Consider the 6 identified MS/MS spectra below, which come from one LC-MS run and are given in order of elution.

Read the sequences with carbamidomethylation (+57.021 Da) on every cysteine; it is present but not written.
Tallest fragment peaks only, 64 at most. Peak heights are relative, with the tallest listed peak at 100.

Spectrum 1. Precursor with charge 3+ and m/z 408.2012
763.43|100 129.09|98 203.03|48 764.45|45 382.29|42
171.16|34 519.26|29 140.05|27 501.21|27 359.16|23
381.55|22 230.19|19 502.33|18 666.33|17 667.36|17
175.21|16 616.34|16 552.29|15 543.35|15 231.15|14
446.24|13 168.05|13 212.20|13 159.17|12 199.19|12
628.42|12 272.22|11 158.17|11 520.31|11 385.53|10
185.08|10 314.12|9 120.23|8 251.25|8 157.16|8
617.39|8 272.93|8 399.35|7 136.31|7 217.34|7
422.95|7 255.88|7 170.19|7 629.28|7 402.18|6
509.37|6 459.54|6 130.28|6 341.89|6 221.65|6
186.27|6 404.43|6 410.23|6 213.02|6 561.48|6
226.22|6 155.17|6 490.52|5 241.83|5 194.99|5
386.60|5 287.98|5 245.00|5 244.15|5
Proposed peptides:
  TETKPFCSPR 99%
Modified residues: only the fixed ones
Calculated monoisotopic mass: 1221.5812 Da
Matched intensity: 45%
Precursor neutral mass: 1221.582 Da
Explained peaks: 763.43 is y(6); 203.03 is a(2); 764.45 is y(6) isotope; 382.29 is y(6)^2+; 519.26 is y(4); 501.21 is y(4)-18; 359.16 is y(3); 666.33 is y(5); 175.21 is y(1); 552.29 is y(9)-18^2+; 446.24 is y(7)^2+; 272.22 is y(2); 158.17 is y(1)-17; 520.31 is y(4) isotope; 314.12 is b(3)-18; 120.23 is imm F; 157.16 is y(1)-18; 561.48 is y(9)^2+

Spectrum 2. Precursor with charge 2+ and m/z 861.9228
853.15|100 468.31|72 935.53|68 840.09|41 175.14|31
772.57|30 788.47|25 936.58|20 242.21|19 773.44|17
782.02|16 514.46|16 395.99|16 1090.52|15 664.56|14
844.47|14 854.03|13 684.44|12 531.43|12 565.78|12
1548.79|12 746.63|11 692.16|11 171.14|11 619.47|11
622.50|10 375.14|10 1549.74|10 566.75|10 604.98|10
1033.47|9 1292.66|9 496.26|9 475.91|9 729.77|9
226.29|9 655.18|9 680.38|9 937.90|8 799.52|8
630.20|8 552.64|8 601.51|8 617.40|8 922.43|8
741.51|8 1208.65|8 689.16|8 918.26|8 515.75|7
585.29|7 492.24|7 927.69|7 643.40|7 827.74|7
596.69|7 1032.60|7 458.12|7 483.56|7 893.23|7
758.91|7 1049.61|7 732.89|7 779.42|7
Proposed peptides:
  VAAATTTGDAGFERAER 99%
Modified residues: none
Calculated monoisotopic mass: 1721.8333 Da
Matched intensity: 50%
Precursor neutral mass: 1721.831 Da
Explained peaks: 853.15 is prec-18^2+; 468.31 is y(8)^2+; 935.53 is y(8); 175.14 is y(1); 788.47 is b(9); 936.58 is y(8) isotope; 242.21 is b(3); 1090.52 is y(10)-17; 531.43 is y(4); 1548.79 is b(16); 171.14 is b(2); 375.14 is y(3); 1549.74 is b(16) isotope; 604.98 is y(11)^2+; 1033.47 is y(9)-17; 1292.66 is y(12)-17; 741.51 is y(14)^2+; 1208.65 is y(11); 643.40 is y(5)-17; 1032.60 is y(9)-18

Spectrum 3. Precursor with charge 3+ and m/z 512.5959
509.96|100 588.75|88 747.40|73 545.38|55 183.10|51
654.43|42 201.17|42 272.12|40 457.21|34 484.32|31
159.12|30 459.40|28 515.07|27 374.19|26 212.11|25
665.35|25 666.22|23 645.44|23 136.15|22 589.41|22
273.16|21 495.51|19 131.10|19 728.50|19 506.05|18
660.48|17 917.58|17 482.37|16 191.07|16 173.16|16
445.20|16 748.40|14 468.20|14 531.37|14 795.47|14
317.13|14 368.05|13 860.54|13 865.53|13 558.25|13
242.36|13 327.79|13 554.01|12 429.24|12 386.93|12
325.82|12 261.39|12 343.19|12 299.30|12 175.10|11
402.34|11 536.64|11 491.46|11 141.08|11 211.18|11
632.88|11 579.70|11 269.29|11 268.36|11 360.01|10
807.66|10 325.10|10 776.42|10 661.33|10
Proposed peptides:
  EVMSATGISEDKIR 99%
Modified residues: none
Calculated monoisotopic mass: 1534.7661 Da
Matched intensity: 39%
Precursor neutral mass: 1534.766 Da
Explained peaks: 509.96 is y(9)^2+; 588.75 is y(11)^2+; 747.40 is y(6); 545.38 is y(10)^2+; 654.43 is y(12)^2+; 201.17 is a(2); 459.40 is y(8)^2+; 660.48 is y(5); 917.58 is y(8); 748.40 is y(6) isotope; 531.37 is y(4); 860.54 is y(7); 429.24 is b(4)-18; 175.10 is y(1); 211.18 is b(2)-18; 360.01 is b(3)

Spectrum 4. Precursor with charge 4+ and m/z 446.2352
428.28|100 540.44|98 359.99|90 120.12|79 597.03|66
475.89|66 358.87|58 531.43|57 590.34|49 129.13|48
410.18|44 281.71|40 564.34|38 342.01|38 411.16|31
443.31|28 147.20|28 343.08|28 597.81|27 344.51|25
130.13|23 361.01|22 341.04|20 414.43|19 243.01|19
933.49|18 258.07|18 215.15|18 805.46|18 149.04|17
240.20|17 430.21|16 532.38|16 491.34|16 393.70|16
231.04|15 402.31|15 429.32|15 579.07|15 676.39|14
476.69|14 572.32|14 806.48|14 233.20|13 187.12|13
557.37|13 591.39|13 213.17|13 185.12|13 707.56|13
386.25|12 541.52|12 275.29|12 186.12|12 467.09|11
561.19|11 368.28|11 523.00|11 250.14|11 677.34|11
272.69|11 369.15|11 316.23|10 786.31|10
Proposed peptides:
  GKVTGFLEFDRQEQK 99%
Modified residues: none
Calculated monoisotopic mass: 1780.9108 Da
Matched intensity: 32%
Precursor neutral mass: 1780.912 Da
Explained peaks: 540.44 is y(8)^2+; 120.12 is imm F; 597.03 is y(9)^2+; 475.89 is y(7)^2+; 590.34 is b(6); 129.13 is y(1)-18; 443.31 is b(5); 147.20 is y(1); 402.31 is y(6)^2+; 572.32 is b(6)-18; 591.39 is b(6) isotope; 386.25 is b(4); 275.29 is y(2); 368.28 is b(4)-18

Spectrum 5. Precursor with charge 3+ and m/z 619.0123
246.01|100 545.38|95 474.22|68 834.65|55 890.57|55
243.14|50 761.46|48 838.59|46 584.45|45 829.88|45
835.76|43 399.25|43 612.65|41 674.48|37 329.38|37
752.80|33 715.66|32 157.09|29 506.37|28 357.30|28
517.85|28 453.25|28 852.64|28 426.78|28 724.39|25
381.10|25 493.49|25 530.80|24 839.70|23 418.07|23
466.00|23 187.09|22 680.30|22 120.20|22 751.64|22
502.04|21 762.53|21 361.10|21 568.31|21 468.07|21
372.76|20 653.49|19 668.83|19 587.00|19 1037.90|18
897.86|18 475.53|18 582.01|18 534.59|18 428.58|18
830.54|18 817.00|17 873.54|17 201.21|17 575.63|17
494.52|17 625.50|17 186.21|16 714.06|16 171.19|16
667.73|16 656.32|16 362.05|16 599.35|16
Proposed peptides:
  LPIGLGSLTIESEALDAR 99%
Modified residues: none
Calculated monoisotopic mass: 1854.0098 Da
Matched intensity: 33%
Precursor neutral mass: 1854.015 Da
Explained peaks: 246.01 is y(2); 545.38 is y(5); 474.22 is y(4); 890.57 is y(8); 761.46 is y(7); 674.48 is y(6); 157.09 is y(1)-18; 852.64 is b(9); 426.78 is b(9)^2+; 418.07 is b(9)-18^2+; 751.64 is b(8); 762.53 is y(7) isotope; 361.10 is y(3); 873.54 is y(8)-17; 656.32 is b(13)^2+ or y(6)-18

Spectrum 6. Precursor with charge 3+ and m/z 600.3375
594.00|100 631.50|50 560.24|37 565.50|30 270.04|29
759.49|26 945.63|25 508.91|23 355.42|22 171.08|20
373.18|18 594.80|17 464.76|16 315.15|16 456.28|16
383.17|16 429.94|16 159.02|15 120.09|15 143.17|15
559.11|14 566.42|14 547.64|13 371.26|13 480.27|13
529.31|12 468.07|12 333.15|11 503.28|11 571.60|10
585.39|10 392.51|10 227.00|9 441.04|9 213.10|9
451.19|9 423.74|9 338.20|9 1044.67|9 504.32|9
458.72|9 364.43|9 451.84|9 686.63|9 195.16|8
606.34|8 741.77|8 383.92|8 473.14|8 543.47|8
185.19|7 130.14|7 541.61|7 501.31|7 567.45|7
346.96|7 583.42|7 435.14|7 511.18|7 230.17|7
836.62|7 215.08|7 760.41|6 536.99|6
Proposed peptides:
  GIVLVSWVWQAGGIASR 99%
Modified residues: none
Calculated monoisotopic mass: 1797.9890 Da
Matched intensity: 31%
Precursor neutral mass: 1797.991 Da
Explained peaks: 631.50 is y(7); 560.24 is y(6); 270.04 is b(3); 759.49 is y(8); 945.63 is y(9); 171.08 is b(2); 315.15 is y(3)-18; 383.17 is b(4); 159.02 is imm W; 143.17 is a(2); 333.15 is y(3); 503.28 is y(5); 1044.67 is y(10); 473.14 is y(9)^2+

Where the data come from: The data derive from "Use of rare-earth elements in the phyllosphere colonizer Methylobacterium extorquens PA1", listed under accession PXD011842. Source species: Methylorubrum extorquens PA1. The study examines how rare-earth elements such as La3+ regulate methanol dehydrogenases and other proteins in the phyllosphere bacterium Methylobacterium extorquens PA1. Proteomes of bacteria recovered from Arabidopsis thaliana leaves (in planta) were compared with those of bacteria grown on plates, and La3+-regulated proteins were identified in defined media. The sample: strain: PA1; material: bacterial cells. Digestion enzyme: trypsin. Mass spectrometer: Orbitrap Fusion. Fragmentation method: HCD. Low-resolution MS/MS; allow 0.5 m/z on fragment masses.